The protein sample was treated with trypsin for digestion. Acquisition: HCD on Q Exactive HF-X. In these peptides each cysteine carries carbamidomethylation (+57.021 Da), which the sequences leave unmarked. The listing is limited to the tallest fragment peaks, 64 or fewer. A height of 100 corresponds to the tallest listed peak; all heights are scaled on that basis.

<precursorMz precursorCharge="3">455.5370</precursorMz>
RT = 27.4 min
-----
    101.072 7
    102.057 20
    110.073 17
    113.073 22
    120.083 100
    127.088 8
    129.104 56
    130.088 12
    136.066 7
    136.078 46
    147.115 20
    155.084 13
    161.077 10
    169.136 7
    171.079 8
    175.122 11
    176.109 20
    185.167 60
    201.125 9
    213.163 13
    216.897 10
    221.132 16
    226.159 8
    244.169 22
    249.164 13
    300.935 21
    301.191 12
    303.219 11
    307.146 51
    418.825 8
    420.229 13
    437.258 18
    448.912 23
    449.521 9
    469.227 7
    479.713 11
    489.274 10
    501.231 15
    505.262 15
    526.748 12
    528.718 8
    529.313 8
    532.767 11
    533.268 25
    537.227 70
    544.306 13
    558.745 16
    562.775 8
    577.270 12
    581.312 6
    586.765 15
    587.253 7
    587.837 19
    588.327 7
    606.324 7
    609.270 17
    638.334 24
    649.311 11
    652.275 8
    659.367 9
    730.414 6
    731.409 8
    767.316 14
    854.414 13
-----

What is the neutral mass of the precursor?
1363.589 Da, calculated as (m/z − 1.00728) × 3.

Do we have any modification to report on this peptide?
Yes, report oxidation on M4.

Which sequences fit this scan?
FTDM[+15.9949]SEGYDRK
Estimated probability: 0.99
Competing matches: -

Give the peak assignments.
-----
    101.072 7 [unassigned]
    102.057 20 [E immonium]
    110.073 17 [unassigned]
    113.073 22 [unassigned]
    120.083 100 [F immonium]
    127.088 8 [unassigned]
    129.104 56 [y1-H2O+]
    130.088 12 [y1-NH3+]
    136.066 7 [unassigned]
    136.078 46 [Y immonium]
    147.115 20 [y1+]
    155.084 13 [unassigned]
    161.077 10 [unassigned]
    169.136 7 [unassigned]
    171.079 8 [unassigned]
    175.122 11 [unassigned]
    176.109 20 [unassigned]
    185.167 60 [unassigned]
    201.125 9 [unassigned]
    213.163 13 [unassigned]
    216.897 10 [unassigned]
    221.132 16 [a2+]
    226.159 8 [unassigned]
    244.169 22 [unassigned]
    249.164 13 [unassigned]
    300.935 21 [unassigned]
    301.191 12 [unassigned]
    303.219 11 [y2+]
    307.146 51 [unassigned]
    418.825 8 [unassigned]
    420.229 13 [unassigned]
    437.258 18 [unassigned]
    448.912 23 [unassigned]
    449.521 9 [unassigned]
    469.227 7 [y8-CH4SO++]
    479.713 11 [unassigned]
    489.274 10 [unassigned]
    501.231 15 [y8++]
    505.262 15 [unassigned]
    526.748 12 [y9-CH4SO++]
    528.718 8 [unassigned]
    529.313 8 [unassigned]
    532.767 11 [unassigned]
    533.268 25 [unassigned]
    537.227 70 [unassigned]
    544.306 13 [unassigned]
    558.745 16 [y9++]
    562.775 8 [unassigned]
    577.270 12 [y10-CH4SO++]
    581.312 6 [y4+]
    586.765 15 [unassigned]
    587.253 7 [unassigned]
    587.837 19 [unassigned]
    588.327 7 [unassigned]
    606.324 7 [unassigned]
    609.270 17 [y10++]
    638.334 24 [y5+]
    649.311 11 [unassigned]
    652.275 8 [unassigned]
    659.367 9 [unassigned]
    730.414 6 [unassigned]
    731.409 8 [unassigned]
    767.316 14 [unassigned]
    854.414 13 [y7+]
-----

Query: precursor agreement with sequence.
From the calculated m/z, 455.5311, an error of +13.0 ppm follows.

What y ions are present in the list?
y1, y2, y4, y5, y7, y8, y9 and y10.

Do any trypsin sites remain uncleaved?
Uncut after R10; total 1.